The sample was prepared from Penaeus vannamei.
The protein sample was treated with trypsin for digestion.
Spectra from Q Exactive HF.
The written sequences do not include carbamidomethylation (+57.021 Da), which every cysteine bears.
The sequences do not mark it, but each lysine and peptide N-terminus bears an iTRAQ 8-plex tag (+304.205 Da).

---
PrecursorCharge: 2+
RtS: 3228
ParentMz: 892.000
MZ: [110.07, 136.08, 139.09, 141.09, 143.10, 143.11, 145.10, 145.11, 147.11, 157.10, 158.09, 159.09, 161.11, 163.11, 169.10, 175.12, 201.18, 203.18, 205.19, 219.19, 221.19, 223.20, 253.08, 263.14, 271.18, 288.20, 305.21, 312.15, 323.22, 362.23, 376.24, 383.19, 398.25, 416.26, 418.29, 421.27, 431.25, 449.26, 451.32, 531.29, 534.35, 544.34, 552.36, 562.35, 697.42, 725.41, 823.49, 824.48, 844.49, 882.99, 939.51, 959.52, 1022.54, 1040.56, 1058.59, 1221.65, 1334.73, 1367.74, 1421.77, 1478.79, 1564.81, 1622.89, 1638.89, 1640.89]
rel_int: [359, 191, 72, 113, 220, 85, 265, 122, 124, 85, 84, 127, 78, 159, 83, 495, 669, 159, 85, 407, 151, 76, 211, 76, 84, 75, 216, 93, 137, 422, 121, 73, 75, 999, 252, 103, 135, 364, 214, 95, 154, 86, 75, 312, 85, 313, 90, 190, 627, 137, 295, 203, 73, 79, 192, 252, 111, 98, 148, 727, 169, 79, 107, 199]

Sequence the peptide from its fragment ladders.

Taking the precursor at m/z 892.000 with its charge of 2+, we get a neutral mass of 1781.985 Da.

Start at 19.018 (water plus a proton) and follow the y series from the C-terminus:
y1 175.12: +156.10 = R
y2 288.20: +113.08 = L/I
y3 416.26: +128.06 = Q
y4 531.29: +115.03 = D
y ion 844.49: +313.20 = a gap (residues unknown)
y ion 959.52: +115.03 = D
y ion 1058.59: +99.07 = V
y ion 1221.65: +163.06 = Y
y ion 1334.73: +113.08 = L/I
y ion 1421.77: +87.04 = S
From: last y ion; to: whole peptide (MH+); difference: 361.22 = G with the terminal +304.21

b-ion series, N-terminus onward, starting at 1.007 (a proton):
b1 362.23: +361.22 = G with the terminal +304.21
b2 449.26: +87.03 = S
b3 562.35: +113.09 = L/I
b4 725.41: +163.06 = Y
b5 824.48: +99.07 = V
b6 939.51: +115.03 = D
b7 1040.56: +101.05 = T
b ion 1367.74: +327.18 = a gap (residues unknown)
Gap from the last b ion to MH+ - H2O: 397.24 = a gap (residues unknown)

Across the two ladders, b 1040.56 to the complement of y 531.29: 212.15 = a gap that could be L/I + V

Combined: GSLYVDT[212.15 Da]DQLR. These steps give only the mass of each gap. Each L may be isoleucine.

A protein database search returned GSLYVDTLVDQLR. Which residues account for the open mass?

212.15: LV, 212.152 by calculation
Calculated mass 1781.983 Da; observed 1781.985 Da.

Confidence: almost certain, 99%
Fragment ions: Imm-Y (136.08) | y1-NH3+ (158.09) | y1+ (175.12) | int(YV) (263.14) | y2-NH3+ (271.18) | y2+ (288.20) | b1+ (362.23) | y3-H2O+ (398.25) | y3+ (416.26) | a2+ (421.27) | b2-H2O+ (431.25) | b2+ (449.26) | y4+ (531.29) | a3+ (534.35) | b3-H2O+ (544.34) | b3+ (562.35) | a4+ (697.42) | b4+ (725.41) | b5+ (824.48) | y7+ (844.49) | parent-H2O++ (882.99) | b6+ (939.51) | y8+ (959.52) | b7-H2O+ (1022.54) | b7+ (1040.56) | y9+ (1058.59) | y10+ (1221.65) | y11+ (1334.73) | b10+ (1367.74) | y12+ (1421.77)